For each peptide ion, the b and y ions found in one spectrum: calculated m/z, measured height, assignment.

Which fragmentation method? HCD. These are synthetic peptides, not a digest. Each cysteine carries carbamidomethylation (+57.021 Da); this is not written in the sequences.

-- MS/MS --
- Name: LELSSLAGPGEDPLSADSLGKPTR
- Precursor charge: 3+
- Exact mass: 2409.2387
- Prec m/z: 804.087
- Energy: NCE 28
       m/z norm. int.        Ion
   175.119          2         y1
   243.134          8         b2
   356.218          2         b3
   373.219         12         y3
   443.250          8         b4
   501.314          1         y4
   516.278          1      y10++
   530.282          7         b5
   558.336          4         y5
   621.346          9      y12++
   643.366          4         b6
   671.420          2         y6
   678.859          5      y13++
   714.403          5         b7
   743.381          3      y14++
   758.452          7         y7
   771.425          3         b8
   771.892          3      y15++
   820.418         59      y16++
   848.929        100      y17++
   868.477          2         b9
   873.479          4         y8
   884.447         61      y18++
   940.989         16      y19++
   944.516          8         y9
   984.505         22      y20++
  1031.548          6        y10
  1241.685         20        y12
  1356.712          4        y13

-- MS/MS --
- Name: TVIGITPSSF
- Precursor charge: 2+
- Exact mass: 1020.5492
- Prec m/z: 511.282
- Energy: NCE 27
       m/z norm. int.        Ion
   166.086        100         y1
   201.123         27         b2
   253.118         17         y2
   314.207          5         b3
   340.150          3         y3
   371.229         34         b4
   437.203         32         y4
   484.313         11         b5
   538.251         75         y5
   585.361          9         b6

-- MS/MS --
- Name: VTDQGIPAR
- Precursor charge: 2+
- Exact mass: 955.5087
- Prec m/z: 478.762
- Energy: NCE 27
       m/z norm. int.        Ion
   175.119          6         y1
   201.123         40         b2
   246.156          2         y2
   316.150          5         b3
   321.190          7       y6++
   343.209         87         y3
   378.704          6       y7++
   429.227         10       y8++
   444.209          5         b4
   456.293         10         y4
   501.230          5         b5
   513.314         76         y5
   614.314          5         b6
   641.373         39         y6
   756.400        100         y7
   857.448         31         y8